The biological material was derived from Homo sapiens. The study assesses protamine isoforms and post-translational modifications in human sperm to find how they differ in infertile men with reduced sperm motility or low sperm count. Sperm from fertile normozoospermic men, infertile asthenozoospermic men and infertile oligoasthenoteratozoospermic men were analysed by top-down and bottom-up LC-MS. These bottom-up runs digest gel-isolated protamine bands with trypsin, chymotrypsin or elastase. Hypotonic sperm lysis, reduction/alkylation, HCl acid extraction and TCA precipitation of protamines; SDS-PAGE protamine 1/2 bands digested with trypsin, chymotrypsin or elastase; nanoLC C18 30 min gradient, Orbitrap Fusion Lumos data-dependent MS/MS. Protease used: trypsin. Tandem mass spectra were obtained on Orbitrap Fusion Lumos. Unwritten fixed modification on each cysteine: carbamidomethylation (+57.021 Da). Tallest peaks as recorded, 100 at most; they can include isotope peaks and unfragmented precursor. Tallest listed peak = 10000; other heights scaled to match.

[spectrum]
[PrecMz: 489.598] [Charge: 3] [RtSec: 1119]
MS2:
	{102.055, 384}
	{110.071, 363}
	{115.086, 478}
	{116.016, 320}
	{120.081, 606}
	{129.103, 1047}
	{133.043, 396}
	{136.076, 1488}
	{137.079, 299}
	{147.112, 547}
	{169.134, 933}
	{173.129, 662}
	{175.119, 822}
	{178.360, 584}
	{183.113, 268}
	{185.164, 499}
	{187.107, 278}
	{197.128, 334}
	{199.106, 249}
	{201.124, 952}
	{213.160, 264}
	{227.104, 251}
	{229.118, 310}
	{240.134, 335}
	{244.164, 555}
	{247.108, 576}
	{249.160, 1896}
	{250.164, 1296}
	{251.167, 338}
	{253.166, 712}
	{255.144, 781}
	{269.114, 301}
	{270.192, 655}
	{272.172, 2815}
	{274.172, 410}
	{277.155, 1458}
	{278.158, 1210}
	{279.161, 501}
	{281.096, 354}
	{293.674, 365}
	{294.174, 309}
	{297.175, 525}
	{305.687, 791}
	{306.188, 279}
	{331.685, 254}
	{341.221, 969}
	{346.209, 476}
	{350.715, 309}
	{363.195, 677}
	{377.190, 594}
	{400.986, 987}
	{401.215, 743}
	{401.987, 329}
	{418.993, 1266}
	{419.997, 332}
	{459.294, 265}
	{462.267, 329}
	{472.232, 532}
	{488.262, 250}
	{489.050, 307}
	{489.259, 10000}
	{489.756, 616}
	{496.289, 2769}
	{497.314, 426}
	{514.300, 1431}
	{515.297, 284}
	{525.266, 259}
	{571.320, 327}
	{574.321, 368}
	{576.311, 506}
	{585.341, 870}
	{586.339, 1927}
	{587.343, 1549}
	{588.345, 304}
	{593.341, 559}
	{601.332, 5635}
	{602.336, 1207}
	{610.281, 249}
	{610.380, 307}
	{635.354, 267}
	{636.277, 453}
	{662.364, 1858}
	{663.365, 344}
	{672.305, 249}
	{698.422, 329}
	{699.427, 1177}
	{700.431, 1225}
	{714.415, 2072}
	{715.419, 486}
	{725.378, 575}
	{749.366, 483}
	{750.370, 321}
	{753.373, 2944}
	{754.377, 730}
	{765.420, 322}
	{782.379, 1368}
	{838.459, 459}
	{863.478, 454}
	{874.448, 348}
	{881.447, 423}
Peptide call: LRPEPCISLEPR
Certainty: high, 99%
Competing matches: none found
Modifications: only the fixed ones | Elemental formula: C63H107N19O19S | Share of listed intensity explained: 33% | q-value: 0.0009 | Source protein: Keratinocyte proline-rich protein (KPRP, Q5T749) | Position in protein: 408-419 | Order taken from the database: L1-R2, P3-E4
Annotation: 102.055 (E immonium), 133.043 (C(cam) immonium), 175.119 (y1+), 240.134 (b4-NH3++), 253.166 (b2-NH3+), 255.144 (y2-NH3+), 270.192 (b2+), 272.172 (y2+), 297.175 (b5++), 377.190 (b6++), 401.215 (y3+), 496.289 (b4+), 514.300 (y4+), 576.311 (b5-NH3+), 593.341 (b5+), 601.332 (y5+), 602.336 (y5+ 13C), 714.415 (y6+), 715.419 (y6+ 13C), 725.378 (a6+), 753.373 (b6+), 754.377 (b6+ 13C), 874.448 (y7+)